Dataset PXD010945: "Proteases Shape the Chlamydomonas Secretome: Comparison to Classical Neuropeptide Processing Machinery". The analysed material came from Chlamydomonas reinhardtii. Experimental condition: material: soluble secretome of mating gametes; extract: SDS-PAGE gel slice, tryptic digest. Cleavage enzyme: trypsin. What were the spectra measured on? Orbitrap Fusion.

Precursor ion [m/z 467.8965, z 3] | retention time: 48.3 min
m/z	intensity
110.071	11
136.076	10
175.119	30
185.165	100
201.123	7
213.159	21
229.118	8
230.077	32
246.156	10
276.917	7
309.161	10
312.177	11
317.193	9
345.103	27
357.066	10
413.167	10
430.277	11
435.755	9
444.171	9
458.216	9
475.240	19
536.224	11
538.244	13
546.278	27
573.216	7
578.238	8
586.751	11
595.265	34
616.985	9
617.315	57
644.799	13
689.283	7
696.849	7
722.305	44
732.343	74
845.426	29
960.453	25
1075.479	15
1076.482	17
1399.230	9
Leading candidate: IVNDDLDAAYHR
Confidence: almost certain
Error: -0.5 ppm
Matched intensity: 79%
Backbone bonds with an ion: 11 of 11
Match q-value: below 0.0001
Source protein: Guanylate kinase 1 (CHLRE_08g377350v5, A0A2K3DHS7)
Protein positions: 925-936
Taxon: Chlamydomonas reinhardtii
Stretches of unproven order: none
Marked peaks: 175.119 (y1 +R), 312.177 (y2 +H), 475.240 (y3 +Y), 546.278 (y4 +A), 617.315 (y5 +A), 309.161 (y5^2), 732.343 (y6 +D), 845.426 (y7 +L), 960.453 (y8 +D), 1075.479 (y9 +D), 538.244 (y9^2), 595.265 (y10^2 +N), 644.799 (y11^2 +V), 213.159 (b2 +IV), 458.216 (y3-NH3), 586.751 (y10-NH3^2), 185.165 (a2), 201.123 (internal DL-CO), 229.118 (internal DL), 230.077 (internal ND), 345.103 (internal NDD), 444.171 (internal VNDD), 110.071 (imm(H)), 136.076 (imm(Y)), 1076.482 (y9 iso1)